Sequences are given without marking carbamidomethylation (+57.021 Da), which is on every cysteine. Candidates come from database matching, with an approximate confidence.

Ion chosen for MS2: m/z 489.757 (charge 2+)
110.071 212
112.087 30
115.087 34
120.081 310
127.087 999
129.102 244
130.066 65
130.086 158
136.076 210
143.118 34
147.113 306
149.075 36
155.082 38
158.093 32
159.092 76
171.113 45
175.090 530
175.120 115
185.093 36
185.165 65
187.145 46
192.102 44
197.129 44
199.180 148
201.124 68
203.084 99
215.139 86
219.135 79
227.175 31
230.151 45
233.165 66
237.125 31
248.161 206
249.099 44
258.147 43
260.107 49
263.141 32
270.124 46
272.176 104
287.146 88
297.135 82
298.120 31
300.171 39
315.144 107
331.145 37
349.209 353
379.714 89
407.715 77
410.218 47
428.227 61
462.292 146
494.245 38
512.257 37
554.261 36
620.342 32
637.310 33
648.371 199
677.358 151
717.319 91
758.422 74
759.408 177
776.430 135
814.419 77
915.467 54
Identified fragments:
- 175.09: a2
- 349.21: y3
- 147.11: y1
- 129.10: y1-H2O
- 248.16: y2
- 648.37: y5
- 759.41: y6-NH3
- 130.09: y1-NH3
- 462.29: y4
- 776.43: y6
- 203.08: b2
- 379.71: y6-H2O 2+
- 159.09: imm(W)
- 758.42: y6-H2O
- 428.23: internal QWI
- 230.15: y2-H2O
- 331.15: b3
ID: AMQWITTK
Estimated confidence: 99%
Other candidates: none in contention
Chemical formula: C44H71N11O12S; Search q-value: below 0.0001; Residues whose order the peaks leave open: A1-M2

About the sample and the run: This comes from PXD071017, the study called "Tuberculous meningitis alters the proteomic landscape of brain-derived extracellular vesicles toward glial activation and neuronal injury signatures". The analysed material came from Oryctolagus cuniculus. Sample details: material: brain-derived extracellular vesicles. The peptides result from digestion with trypsin. The instrument was Orbitrap Exploris 240.